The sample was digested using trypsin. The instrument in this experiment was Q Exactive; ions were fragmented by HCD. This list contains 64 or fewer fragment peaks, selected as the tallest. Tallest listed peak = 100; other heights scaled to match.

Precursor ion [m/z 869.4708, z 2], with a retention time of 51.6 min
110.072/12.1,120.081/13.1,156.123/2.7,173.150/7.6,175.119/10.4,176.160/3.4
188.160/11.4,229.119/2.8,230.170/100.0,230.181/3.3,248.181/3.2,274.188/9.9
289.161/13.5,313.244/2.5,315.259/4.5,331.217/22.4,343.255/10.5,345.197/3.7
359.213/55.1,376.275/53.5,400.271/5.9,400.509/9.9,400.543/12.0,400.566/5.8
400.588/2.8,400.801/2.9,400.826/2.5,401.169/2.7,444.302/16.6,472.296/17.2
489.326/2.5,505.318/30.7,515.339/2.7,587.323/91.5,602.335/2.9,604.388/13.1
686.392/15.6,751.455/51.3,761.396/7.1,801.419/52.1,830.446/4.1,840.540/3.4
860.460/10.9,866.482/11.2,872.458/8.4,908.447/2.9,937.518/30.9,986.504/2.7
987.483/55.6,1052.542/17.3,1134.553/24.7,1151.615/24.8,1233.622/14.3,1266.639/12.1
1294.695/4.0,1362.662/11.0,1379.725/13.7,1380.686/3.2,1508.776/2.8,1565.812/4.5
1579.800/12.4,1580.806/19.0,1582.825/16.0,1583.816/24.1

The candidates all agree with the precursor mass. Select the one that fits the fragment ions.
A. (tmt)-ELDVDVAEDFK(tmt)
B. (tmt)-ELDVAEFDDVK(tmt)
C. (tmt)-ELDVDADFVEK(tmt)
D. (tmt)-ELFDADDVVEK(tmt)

Candidate C: (tmt)-ELDVDADFVEK(tmt). Matching the b and y ions to the spectrum gives 12 for A, 10 for B, 20 for C and 10 for D.

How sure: secure, 99%
Peak labels: 120.081 is immonium F | 229.119 is internal LD | 230.170 is intact tag | 331.217 is a1 | 359.213 is b1 | 376.275 is y1 | 401.169 is internal DVDA | 444.302 is a2 | 472.296 is b2 | 505.318 is y2 | 587.323 is b3 | 604.388 is y3 | 686.392 is b4 | 751.455 is y4 | 801.419 is b5 | 860.460 is parent-H2O^2 | 866.482 is y5 | 872.458 is b6 | 937.518 is y6 | 987.483 is b7 | 1052.542 is y7 | 1134.553 is b8 | 1151.615 is y8 | 1233.622 is b9 | 1266.639 is y9 | 1362.662 is b10 | 1379.725 is y10